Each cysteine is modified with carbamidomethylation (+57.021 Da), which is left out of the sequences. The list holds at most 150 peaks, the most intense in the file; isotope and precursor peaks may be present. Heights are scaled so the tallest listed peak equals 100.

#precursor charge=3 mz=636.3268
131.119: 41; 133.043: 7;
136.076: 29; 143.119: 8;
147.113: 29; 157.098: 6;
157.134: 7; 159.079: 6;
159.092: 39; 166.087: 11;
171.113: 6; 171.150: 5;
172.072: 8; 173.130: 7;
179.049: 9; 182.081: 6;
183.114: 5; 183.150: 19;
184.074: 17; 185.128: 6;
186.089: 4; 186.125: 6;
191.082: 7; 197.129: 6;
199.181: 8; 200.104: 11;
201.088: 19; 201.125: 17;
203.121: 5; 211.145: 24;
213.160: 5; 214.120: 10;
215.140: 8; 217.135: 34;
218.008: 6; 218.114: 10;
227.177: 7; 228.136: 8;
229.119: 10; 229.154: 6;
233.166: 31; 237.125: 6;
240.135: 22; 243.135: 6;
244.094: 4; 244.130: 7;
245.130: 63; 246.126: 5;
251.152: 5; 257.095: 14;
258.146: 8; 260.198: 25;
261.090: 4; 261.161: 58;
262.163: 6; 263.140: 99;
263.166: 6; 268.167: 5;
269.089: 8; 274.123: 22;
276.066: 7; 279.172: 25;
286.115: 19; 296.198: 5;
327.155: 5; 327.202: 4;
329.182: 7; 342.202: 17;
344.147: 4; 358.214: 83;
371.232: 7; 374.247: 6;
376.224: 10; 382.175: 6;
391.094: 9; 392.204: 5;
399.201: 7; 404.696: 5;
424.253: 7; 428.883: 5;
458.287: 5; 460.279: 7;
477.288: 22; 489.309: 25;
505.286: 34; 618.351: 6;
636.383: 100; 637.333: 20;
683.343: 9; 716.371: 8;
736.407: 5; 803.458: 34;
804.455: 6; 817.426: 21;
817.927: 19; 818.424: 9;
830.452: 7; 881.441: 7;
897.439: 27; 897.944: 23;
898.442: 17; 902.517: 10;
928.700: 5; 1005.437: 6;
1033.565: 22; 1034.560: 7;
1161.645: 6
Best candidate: LCDDLEKMVTELAELK, 0.99
Mass error: +8.3 ppm
Intensity explained: 19%
Cleavages seen: 9 of 15
From protein: Vinculin (NEMVEDRAFT_v1g245872, A7SKI3)
Neutral mass: 1905.959 Da
Order not fixed by the main ion series: D3-E6, T10-L12, A13-E14
Ions assigned: {"147.11": "y_1", "260.20": "y_2", "460.28": "y_4", "803.46": "y_7", "902.52": "y_8", "1033.57": "y_9", "1161.65": "y_10", "817.43": "y_14²⁺", "897.44": "y_15²⁺", "274.12": "b_2", "1005.44": "b_8", "371.23": "y_3-H2O", "246.13": "a_2", "133.04": "imm. C(cam)", "804.46": "y_7 iso1", "817.93": "y_14²⁺ iso1", "818.42": "y_14²⁺ iso2", "897.94": "y_15²⁺ iso1", "898.44": "y_15²⁺ iso2", "1034.56": "y_9 iso1"}

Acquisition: Sampled organism(s): Nematostella vectensis. The sample: material: whole polyps (3 females pooled); strain: North Carolina population; treatment: control (20 °C, normal conditions). Digestion was done with trypsin. Fragmentation: HCD; instrument: Q Exactive.